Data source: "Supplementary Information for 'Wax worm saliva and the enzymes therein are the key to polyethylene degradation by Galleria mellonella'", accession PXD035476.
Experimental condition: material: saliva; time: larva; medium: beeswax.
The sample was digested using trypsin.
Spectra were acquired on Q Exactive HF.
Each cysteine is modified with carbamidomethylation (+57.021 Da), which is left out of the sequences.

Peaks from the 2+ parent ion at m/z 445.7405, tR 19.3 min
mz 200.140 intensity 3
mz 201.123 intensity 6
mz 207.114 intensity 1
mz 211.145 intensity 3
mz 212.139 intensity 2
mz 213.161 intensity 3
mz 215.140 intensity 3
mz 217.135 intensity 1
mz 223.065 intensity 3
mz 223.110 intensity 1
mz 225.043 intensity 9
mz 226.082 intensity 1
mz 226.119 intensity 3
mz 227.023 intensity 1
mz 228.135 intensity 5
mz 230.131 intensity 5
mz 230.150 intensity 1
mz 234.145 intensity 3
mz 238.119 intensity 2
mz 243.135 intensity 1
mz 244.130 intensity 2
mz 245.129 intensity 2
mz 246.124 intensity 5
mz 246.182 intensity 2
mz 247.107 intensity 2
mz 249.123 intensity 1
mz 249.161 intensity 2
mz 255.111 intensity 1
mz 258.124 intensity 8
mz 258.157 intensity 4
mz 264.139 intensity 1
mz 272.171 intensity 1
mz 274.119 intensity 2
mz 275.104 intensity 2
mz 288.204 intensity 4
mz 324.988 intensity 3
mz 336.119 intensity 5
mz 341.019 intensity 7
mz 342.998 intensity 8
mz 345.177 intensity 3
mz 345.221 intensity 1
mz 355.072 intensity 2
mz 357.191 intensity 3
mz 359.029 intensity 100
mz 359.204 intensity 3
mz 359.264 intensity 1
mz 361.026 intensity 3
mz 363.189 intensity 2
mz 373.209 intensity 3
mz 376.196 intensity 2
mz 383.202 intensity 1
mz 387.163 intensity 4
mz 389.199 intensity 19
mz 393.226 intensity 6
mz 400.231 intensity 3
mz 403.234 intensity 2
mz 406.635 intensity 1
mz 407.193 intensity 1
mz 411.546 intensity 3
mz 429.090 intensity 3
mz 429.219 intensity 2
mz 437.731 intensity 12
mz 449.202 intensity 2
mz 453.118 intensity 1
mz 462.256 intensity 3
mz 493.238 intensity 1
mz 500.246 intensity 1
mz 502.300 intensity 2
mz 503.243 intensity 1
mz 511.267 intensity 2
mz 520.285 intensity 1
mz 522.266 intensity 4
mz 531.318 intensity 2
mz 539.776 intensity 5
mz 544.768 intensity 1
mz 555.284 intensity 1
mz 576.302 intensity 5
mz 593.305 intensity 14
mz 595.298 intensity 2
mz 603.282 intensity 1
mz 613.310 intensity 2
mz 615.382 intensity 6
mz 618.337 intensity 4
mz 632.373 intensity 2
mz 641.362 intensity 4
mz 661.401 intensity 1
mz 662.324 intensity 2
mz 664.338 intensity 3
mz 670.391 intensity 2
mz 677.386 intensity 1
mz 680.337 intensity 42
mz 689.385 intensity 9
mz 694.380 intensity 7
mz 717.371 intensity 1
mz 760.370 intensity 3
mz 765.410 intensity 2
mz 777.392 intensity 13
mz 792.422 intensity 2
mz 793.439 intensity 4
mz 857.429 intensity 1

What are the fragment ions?
mz,ion
393.226,y3+ +FAR
522.266,y4+ +E
593.305,y5+ +A
680.337,y6+ +S
777.392,y7+ +P
389.199,y7++
211.145,b2+ +LP
376.196,y3-NH3+
662.324,y6-H2O+
760.370,y7-NH3+
603.282,internal PSAEFA

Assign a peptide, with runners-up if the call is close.
LPSAEFAR
Assignment confidence: high

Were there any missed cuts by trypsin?
None.